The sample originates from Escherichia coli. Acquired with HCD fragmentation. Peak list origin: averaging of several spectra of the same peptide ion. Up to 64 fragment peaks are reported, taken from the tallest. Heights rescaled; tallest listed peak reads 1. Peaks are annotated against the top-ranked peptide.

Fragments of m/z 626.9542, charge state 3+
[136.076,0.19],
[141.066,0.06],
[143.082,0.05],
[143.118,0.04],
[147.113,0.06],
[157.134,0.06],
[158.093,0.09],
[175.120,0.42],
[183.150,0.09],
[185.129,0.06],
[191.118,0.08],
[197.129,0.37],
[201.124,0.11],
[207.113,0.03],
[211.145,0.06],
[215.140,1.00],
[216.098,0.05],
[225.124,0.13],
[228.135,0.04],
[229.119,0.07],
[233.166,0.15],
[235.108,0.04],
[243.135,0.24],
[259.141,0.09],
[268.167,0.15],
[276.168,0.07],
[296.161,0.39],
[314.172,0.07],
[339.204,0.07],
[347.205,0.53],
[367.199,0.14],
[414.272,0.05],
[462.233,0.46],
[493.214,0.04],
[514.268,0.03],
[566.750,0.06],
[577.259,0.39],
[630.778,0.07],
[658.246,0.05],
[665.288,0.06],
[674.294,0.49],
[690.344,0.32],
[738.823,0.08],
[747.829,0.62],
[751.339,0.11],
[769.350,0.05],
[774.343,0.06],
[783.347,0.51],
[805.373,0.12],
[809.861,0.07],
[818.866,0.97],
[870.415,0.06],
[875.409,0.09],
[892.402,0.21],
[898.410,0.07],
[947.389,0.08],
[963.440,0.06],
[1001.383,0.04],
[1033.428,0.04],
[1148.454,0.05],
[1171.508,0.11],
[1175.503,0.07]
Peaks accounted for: 175.12 [y1 +R], 276.17 [y2 +T], 347.21 [y3 +A], 462.23 [y4 +D], 577.26 [y5 +D], 690.34 [y6 +L], 493.21 [y9(2+) +ASD(+21.98)], 566.75 [y10(2+) +F], 630.78 [y11(2+) +Q], 674.29 [y12(2+) +S], 747.83 [y13(2+) +F], 783.35 [y14(2+) +A], 818.87 [y15(2+) +A], 875.41 [y16(2+) +L], 243.14 [b2 +EL], 314.17 [b3 +A], 158.09 [y1-NH3], 259.14 [y2-NH3], 665.29 [y12-H2O(2+)], 738.82 [y13-H2O(2+)], 774.34 [y14-H2O(2+)], 809.86 [y15-H2O(2+)], 225.12 [b2-H2O], 296.16 [b3-H2O], 367.20 [b4-H2O], 514.27 [b5-H2O], 1171.51 [b11-H2O], 215.14 [a2], 143.08 [internal-AA], 157.13 [internal-LA-CO], 185.13 [internal-LA], 201.12 [internal-LD-CO], 207.11 [internal-FS-CO], 216.10 [internal-SQ], 229.12 [internal-LD], 235.11 [internal-FS]
Assignment: ELAAFSQFASDLDDATR and a sodium ion in place of a proton (+21.982 Da), position not fixed by the fragments - firm, 99%
Protein's organism: Escherichia coli